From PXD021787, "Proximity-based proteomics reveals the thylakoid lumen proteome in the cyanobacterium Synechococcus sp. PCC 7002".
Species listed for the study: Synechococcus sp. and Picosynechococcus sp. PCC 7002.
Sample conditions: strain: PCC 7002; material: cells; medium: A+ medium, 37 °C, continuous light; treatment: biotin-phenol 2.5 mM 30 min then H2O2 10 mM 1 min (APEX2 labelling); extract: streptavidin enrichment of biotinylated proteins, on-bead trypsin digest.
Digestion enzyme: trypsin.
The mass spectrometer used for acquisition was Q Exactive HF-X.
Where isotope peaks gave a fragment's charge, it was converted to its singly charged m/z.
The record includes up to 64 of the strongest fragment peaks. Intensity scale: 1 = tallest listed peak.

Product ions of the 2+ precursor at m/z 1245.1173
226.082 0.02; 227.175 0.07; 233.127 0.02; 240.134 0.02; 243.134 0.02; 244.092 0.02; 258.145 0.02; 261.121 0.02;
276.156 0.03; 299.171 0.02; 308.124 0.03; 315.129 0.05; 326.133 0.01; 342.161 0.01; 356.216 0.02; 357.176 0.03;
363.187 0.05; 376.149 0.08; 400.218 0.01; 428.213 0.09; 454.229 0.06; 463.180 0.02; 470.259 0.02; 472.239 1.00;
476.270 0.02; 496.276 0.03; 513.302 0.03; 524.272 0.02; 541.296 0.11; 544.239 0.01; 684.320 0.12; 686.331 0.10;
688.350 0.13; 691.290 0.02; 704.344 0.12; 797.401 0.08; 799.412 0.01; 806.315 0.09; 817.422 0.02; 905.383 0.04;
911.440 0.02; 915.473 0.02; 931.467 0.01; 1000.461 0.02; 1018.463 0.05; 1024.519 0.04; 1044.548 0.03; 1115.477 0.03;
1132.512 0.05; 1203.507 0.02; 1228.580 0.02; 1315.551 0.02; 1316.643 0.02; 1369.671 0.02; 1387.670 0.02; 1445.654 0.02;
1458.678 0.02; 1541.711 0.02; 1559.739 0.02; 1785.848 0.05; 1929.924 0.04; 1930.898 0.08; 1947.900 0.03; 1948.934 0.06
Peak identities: y2 +EK at 276.156; y3 +S at 363.187; y4 +L at 476.270; y6 +P[Oxidation]D at 704.344; y7 +I at 817.422; y8 +N at 931.467; y9 +L at 1044.548; y12 +EDV at 1387.670; y17 at 1948.934; b2 +II at 227.175; b3 +E at 356.216; b4 +N at 470.259; b5 +A at 541.296; b13 at 1445.654; y2-H2O at 258.145; y6-H2O at 686.331; y7-H2O at 799.412; y12-H2O at 1369.671; y17-H2O at 1930.898; b5-NH3 at 524.272; b14-NH3 at 1541.711; a5 at 513.302; internal ENA at 315.129; internal IEN at 357.176; internal PYD at 376.149; internal IENA at 428.213; internal PYDS at 463.180; internal PYDSVE at 691.290
Best hit: IIENAPYDSVEDVLNIP[Oxidation]DLSEK
Estimated confidence: more likely than not, 75%
Runners-up: something unlisted - less likely, 25%